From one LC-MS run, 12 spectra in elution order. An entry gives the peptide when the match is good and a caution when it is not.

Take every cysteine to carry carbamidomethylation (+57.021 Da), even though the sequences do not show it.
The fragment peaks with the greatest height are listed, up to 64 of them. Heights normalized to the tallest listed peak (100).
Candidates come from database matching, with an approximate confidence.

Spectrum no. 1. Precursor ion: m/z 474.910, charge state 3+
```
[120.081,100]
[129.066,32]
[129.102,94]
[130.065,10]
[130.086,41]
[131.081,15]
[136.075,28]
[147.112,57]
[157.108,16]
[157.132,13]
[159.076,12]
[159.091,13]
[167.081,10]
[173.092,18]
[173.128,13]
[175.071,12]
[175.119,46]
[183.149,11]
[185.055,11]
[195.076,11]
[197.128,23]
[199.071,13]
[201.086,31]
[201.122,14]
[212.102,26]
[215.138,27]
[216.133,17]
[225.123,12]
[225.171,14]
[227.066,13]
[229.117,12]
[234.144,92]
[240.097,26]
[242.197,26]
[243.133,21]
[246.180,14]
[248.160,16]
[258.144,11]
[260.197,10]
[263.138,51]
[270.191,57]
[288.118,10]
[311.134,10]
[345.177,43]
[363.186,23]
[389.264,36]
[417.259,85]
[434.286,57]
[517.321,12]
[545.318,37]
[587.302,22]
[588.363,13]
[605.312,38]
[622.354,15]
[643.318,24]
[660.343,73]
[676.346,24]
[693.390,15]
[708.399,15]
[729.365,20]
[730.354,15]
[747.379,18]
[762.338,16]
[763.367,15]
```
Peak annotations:
120.081: imm(F)
129.102: y1-H2O
130.086: y1-NH3
131.081: internal SA-CO
147.112: y1
159.076: internal SA
173.092: y3-H2O++
201.086: internal AE
215.138: internal EL-CO
216.133: y2-H2O
225.123: internal EL-H2O
234.144: y2
242.197: a2
243.133: internal EL
270.191: b2
288.118: internal SAE
345.177: y3-H2O
363.186: y3
389.264: a3
417.259: b3
517.321: a4
545.318: b4
587.302: y5-H2O
605.312: y5
643.318: b5-NH3
660.343: b5
676.346: y6
729.365: b6-H2O
730.354: b6-NH3
747.379: b6
Leading candidate: RIFQDSAELESK - 0.99
Elemental formula: C61H99N17O22
Organism: Mus musculus

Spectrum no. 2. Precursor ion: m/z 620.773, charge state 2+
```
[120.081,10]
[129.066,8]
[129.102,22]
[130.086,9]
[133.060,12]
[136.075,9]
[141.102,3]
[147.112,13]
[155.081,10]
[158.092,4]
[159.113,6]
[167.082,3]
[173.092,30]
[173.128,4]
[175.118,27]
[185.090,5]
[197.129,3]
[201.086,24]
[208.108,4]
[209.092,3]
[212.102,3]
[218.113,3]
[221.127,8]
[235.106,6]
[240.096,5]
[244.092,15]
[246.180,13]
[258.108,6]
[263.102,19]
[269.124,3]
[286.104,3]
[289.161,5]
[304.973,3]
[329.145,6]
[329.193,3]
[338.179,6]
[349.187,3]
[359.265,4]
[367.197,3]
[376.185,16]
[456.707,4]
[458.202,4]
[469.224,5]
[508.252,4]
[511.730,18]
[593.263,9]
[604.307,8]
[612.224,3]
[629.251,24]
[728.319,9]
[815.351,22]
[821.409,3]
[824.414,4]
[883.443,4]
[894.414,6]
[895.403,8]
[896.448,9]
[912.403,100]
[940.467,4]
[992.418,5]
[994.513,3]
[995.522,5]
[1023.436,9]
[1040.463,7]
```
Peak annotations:
136.075: imm(Y)
158.092: y1-NH3
167.082: internal PS-H2O
173.092: a2
175.118: y1
185.090: internal PS
201.086: b2
240.096: internal EQ-H2O
258.108: internal EQ
329.145: b3
338.179: y2
456.707: y7++
469.224: y3
511.730: y8-H2O++
612.224: y4-NH3
629.251: y4
728.319: y5
815.351: y6
912.403: y7
1023.436: y8-NH3
1040.463: y8
Leading candidate: AEQPSVCMYR - 0.99
Elemental formula: C51H81N15O17S2
Organism: Mus musculus

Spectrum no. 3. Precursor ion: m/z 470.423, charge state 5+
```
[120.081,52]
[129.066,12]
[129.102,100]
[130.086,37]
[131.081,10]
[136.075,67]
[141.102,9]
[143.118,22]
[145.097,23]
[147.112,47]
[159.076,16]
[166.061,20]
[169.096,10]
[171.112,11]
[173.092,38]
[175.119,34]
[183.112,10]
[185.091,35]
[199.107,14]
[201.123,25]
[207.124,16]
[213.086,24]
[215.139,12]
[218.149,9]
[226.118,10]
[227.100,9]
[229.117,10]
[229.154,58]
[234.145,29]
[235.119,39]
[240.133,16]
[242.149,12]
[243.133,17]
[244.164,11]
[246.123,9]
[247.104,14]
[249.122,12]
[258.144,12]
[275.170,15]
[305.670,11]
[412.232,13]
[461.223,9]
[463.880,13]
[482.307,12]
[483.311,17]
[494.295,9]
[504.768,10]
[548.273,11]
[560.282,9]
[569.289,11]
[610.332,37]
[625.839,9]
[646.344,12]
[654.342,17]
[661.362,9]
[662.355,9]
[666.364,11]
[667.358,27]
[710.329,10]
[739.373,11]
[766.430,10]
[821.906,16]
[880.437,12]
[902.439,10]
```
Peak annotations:
129.102: y1-H2O
130.086: y1-NH3
136.075: imm(Y)
147.112: y1
185.091: a2
201.123: y2-NH3
213.086: b2
218.149: y2
226.118: internal PAG
258.144: y3-NH3
275.170: y3
305.670: y6++
412.232: y4
548.273: y15+++
610.332: y6
739.373: y7
821.906: y15++
902.439: y8
Leading candidate: DPAGMPHPETGKDLYEPTHGAK - 0.90
Elemental formula: C102H154N28O34S
Organism: Mus musculus

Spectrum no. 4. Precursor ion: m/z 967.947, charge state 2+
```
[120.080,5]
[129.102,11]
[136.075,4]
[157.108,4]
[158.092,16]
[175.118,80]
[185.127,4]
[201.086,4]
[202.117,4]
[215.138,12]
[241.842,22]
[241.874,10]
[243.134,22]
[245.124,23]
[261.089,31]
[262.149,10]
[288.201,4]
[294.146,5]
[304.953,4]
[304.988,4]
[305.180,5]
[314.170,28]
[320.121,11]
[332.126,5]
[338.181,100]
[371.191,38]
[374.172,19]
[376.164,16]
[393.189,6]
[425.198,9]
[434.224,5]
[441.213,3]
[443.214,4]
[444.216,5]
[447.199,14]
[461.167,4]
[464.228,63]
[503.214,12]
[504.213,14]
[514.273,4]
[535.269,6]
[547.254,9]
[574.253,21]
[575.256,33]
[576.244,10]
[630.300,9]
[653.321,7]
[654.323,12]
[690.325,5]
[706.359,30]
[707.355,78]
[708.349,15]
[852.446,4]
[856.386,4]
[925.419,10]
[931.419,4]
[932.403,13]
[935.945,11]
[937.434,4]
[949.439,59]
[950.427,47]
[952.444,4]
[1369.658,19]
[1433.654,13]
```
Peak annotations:
120.080: imm(F)
129.102: y1-H2O
215.138: a2
243.134: b2
294.146: y2
371.191: b3
441.213: y3
514.273: y4-CH4SO
925.419: b8-H2O
935.945: precursor-CH4SO++
1369.658: y12-CH4SO
1433.654: y12
Leading candidate: LEQMPSKEDAVEHFM[Oxidation]K - 0.60 or AEMEEALLESRTMHMR at M+1 - 0.15
More than one sequence is compatible with the scan.

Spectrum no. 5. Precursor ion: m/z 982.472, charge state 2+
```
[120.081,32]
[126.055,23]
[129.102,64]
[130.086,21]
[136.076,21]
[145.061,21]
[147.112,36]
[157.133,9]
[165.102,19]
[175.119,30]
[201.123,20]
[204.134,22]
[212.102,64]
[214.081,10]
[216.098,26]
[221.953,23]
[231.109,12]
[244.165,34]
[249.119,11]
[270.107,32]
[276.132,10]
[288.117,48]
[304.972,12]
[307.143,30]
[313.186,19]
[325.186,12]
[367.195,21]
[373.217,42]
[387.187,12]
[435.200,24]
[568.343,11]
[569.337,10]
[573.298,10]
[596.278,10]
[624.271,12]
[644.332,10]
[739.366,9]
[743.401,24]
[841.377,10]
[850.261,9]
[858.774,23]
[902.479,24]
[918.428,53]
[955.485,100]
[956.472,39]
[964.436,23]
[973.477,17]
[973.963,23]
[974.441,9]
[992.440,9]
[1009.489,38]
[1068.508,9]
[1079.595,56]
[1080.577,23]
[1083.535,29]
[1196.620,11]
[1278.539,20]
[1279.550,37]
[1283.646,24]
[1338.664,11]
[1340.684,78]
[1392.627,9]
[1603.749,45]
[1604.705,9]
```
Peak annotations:
175.119: y1
201.123: a2
373.217: y3
573.298: y5
596.278: a6
624.271: b6
644.332: y6
739.366: y14++
743.401: y7
955.485: y9
973.477: precursor-H2O++
973.963: precursor-NH3++
992.440: b10-NH3
1083.535: y10
1196.620: y11
1283.646: y12
1340.684: y13
Leading candidate: DLGNSHGSLQPDVAAEPTR - 0.99
Elemental formula: C81H130N26O31
Organism: Mus musculus

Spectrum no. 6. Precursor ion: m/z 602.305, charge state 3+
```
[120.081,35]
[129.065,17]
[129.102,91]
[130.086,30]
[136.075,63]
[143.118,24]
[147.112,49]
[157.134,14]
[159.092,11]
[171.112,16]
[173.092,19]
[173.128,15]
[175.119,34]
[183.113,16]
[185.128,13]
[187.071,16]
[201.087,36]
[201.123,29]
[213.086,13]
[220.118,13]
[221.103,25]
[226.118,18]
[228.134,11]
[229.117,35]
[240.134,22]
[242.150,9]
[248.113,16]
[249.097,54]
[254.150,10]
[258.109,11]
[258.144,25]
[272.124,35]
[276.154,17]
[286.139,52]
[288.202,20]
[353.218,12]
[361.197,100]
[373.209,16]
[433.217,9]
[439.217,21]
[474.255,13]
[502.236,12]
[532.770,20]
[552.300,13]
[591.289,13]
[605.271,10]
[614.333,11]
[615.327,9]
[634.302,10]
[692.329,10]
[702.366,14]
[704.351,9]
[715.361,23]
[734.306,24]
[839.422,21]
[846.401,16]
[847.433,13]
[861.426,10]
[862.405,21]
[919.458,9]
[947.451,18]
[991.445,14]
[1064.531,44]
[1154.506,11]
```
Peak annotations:
129.102: y1-H2O
130.086: y1-NH3
147.112: y1
201.123: a2
229.117: b2
240.134: internal AAP
242.150: internal GIA
258.144: a3
272.124: internal AEA
276.154: y2
286.139: b3
373.209: y3
474.255: y4
532.770: y9++
591.289: internal PQHLD
692.329: internal PQHLDT
702.366: y6
839.422: y7
1064.531: y9
Leading candidate: IDGIAEAAPQHLDTPEK - 0.99
Elemental formula: C78H125N21O28
Organism: Mus musculus
Probable second peptide in the scan: QHLASIYEKEEDWR, 3+, precursor 601.96. Ions: y1 175.119, y2 361.197, y5 734.306, y6 862.405, y7 991.445, y8 1154.506

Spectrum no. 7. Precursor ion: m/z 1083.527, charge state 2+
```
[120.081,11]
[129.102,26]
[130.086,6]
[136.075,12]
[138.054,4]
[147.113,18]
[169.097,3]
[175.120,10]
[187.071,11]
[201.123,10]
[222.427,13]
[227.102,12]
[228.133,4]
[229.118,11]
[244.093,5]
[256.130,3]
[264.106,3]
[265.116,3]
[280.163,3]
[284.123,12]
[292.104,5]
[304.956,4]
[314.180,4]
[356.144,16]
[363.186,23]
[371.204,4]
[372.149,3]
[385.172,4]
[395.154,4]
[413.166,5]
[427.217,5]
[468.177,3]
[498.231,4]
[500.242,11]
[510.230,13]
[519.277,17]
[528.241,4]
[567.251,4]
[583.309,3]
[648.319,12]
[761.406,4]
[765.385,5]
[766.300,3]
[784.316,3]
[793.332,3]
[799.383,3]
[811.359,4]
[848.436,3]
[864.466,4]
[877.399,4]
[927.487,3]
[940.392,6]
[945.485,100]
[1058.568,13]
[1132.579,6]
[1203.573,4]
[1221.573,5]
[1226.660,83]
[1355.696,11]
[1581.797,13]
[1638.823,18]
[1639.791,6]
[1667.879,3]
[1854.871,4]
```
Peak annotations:
129.102: a2
130.086: y1-NH3
147.113: y1
169.097: internal PA
187.071: internal GE
201.123: internal SL
227.102: internal PE
228.133: b3
244.093: internal GGE
284.123: internal EGP
356.144: internal PEE
363.186: y3
413.166: internal EGPE
427.217: internal PSLE
500.242: a7
510.230: b7-H2O
519.277: y5
528.241: b7
567.251: b8-H2O
583.309: internal PSLEGV
648.319: y6
761.406: y7
811.359: b10
848.436: y8
927.487: y9-H2O
940.392: b11
945.485: y9
1058.568: y10
1203.573: b14-H2O
1221.573: b14
1226.660: y12
1355.696: y13
1581.797: y15
1638.823: y16
Leading candidate: GVAGGGEGPEEPALPSLEGVSEK - 0.99
Elemental formula: C92H148N24O36
Organism: Mus musculus

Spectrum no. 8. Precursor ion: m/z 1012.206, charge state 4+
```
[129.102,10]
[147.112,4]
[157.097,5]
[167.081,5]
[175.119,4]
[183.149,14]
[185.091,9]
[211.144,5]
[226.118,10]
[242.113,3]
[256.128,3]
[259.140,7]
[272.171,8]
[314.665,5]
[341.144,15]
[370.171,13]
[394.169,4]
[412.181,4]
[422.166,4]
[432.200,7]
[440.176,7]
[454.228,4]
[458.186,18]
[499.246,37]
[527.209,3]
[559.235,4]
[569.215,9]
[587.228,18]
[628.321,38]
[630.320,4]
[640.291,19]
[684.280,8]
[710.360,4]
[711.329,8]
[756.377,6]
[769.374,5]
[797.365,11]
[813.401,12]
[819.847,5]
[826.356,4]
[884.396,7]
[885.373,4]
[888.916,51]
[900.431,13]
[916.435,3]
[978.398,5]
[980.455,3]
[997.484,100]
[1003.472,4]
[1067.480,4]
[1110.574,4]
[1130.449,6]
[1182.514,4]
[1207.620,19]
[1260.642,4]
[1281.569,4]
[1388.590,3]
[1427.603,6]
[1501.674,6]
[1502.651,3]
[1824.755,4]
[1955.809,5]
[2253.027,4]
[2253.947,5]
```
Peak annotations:
157.097: internal PS-CO
167.081: internal PS-H2O
175.119: y1
183.149: internal LP-CO
185.091: internal PS
211.144: internal LP
226.118: internal PQ
242.113: internal PSG
256.128: a3
272.171: y2
314.665: y5++
341.144: internal DPQ
370.171: internal PSGQ
394.169: b4-H2O
412.181: b4
432.200: y3
454.228: internal PQDL
458.186: internal PGTSD
499.246: y9++
527.209: b5
587.228: internal PGTSDE
628.321: y5
640.291: b6
711.329: b7
756.377: y6
813.401: y7
826.356: b8
888.916: y17-NH3++
900.431: y8
978.398: b18++
980.455: y9-NH3
997.484: y9
1110.574: y10
1207.620: y11
1824.755: b17
1955.809: b18
Leading candidate: ADPQDLADPQDRGDSQDMPSLPGTSDEPIPSGQPVCPR - 0.90
Elemental formula: C166H261N49O65S2
Organism: Mus musculus

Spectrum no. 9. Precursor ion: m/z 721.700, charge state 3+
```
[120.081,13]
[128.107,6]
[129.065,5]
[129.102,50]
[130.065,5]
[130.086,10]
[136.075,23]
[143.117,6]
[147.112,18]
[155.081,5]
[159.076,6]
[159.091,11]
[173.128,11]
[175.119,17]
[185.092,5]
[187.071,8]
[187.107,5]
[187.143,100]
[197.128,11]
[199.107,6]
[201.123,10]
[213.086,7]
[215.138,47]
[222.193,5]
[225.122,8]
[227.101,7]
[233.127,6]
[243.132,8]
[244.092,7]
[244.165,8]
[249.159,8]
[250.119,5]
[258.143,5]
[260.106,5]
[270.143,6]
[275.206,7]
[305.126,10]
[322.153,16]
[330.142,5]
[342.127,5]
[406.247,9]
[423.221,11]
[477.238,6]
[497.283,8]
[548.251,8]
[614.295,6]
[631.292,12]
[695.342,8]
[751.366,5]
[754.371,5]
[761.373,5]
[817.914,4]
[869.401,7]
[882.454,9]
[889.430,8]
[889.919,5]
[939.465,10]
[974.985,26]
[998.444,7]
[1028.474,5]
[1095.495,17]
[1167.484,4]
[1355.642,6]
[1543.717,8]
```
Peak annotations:
129.102: y1-H2O
130.086: y1-NH3
147.112: y1
187.143: a2
197.128: b2-H2O
215.138: b2
275.206: y2
406.247: y3
695.342: y6
754.371: b7-NH3
761.373: y13++
817.914: y14++
939.465: y16++
974.985: y17++
Leading candidate: TLADQLEGREELLSSDMKK - 0.90
Elemental formula: C90H155N25O34S
Organism: Mus musculus

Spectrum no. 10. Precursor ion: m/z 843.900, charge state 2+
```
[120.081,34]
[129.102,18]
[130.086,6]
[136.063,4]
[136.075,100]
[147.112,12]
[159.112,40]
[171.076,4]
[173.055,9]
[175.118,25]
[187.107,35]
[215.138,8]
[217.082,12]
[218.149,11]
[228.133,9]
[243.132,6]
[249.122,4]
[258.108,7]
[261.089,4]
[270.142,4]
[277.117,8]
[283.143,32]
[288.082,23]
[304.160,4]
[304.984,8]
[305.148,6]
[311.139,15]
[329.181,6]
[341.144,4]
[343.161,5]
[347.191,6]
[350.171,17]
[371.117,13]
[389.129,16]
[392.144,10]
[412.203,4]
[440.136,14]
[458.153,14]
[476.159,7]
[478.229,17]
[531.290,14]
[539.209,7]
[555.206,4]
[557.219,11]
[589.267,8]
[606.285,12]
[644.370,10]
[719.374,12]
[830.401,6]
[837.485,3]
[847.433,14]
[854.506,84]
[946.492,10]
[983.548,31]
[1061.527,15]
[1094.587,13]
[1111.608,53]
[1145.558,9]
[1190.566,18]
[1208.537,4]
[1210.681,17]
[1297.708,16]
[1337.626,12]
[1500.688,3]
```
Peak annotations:
120.081: imm(F)
129.102: y1-H2O
130.086: y1-NH3
136.075: imm(Y)
147.112: y1
159.112: a2
187.107: b2
218.149: y2
228.133: internal VQ
249.122: internal FE-CO
261.089: internal ME
277.117: internal FE
283.143: internal YF-CO
311.139: internal YF
329.181: y3-H2O
343.161: internal DVQ
347.191: y3
350.171: b3
392.144: internal FED
478.229: y4
555.206: internal YFED
589.267: y5-NH3
606.285: y5
719.374: y6
830.401: y7-NH3
847.433: y7
946.492: y8
1061.527: y9
1190.566: y10
1337.626: y11
1500.688: y12
Leading candidate: SVYFEDVQLQMEAK - 0.99
Elemental formula: C75H115N17O25S
Organism: Mus musculus

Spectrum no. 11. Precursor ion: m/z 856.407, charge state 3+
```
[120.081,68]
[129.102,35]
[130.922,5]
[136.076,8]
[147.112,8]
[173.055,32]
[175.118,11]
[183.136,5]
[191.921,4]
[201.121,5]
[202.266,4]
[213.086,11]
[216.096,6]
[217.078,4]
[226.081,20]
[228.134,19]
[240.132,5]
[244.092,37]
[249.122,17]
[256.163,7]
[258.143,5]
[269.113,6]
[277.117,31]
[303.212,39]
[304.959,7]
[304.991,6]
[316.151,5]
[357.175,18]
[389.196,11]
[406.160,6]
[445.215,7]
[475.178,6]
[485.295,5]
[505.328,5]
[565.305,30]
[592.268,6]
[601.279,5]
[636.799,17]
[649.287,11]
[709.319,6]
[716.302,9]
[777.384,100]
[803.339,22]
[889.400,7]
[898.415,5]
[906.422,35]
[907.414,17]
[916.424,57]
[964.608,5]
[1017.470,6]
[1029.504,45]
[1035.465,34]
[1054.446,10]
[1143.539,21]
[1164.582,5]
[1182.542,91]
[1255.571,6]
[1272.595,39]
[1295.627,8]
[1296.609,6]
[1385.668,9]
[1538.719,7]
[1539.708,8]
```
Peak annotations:
120.081: imm(F)
129.102: y1-H2O
147.112: y1
201.121: internal SL
213.086: internal PD
216.096: internal NE-CO
226.081: internal NE-H2O
228.134: internal IN
240.132: b2-H2O
244.092: internal NE
249.122: internal FE-CO
258.143: b2
277.117: internal FE
303.212: y2
316.151: internal LDS
357.175: internal INE
389.196: y6++
406.160: internal FEE
475.178: internal PDFD
565.305: y4
601.279: b5
636.799: b11++
716.302: b6
777.384: y6
803.339: b7
889.400: y7-NH3
898.415: b8-H2O
906.422: y7
916.424: b8
1017.470: y8-H2O
1029.504: b9
1035.465: y8
1143.539: b10
1182.542: y9
1255.571: b11-NH3
1272.595: b11
1295.627: y10
1385.668: b12
1538.719: y12
Leading candidate: KEDDLDSLINEIFEEPDFDRK - 0.99
Elemental formula: C112H171N27O42
Organism: Mus musculus

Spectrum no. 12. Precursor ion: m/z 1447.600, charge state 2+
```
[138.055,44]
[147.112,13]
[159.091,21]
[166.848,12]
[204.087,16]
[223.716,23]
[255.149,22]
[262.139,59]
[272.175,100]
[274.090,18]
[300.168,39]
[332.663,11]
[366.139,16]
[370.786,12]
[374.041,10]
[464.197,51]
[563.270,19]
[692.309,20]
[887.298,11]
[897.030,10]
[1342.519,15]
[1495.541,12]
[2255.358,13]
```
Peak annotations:
147.112: y1
159.091: imm(W)
262.139: y2
272.175: a2
300.168: b2
464.197: y4
563.270: y5
692.309: y6
1342.519: y11
Leading candidate: WILDTDTFNEWMNEEDYEVSDDK - 0.90
Elemental formula: C127H176N28O48S
Organism: Mus musculus

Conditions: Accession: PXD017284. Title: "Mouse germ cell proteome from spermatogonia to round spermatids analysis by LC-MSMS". Taxon: Mus musculus. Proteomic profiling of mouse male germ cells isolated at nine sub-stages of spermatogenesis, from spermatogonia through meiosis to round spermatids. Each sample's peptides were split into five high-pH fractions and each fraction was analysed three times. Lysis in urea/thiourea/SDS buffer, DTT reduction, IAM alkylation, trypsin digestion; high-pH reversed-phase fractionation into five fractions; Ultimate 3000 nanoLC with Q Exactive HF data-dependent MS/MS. The sample: material: male germ cells; fraction: fraction 1. Proteins were proteolysed with trypsin. Fragmentation was carried out by HCD, with Q Exactive HF as the instrument.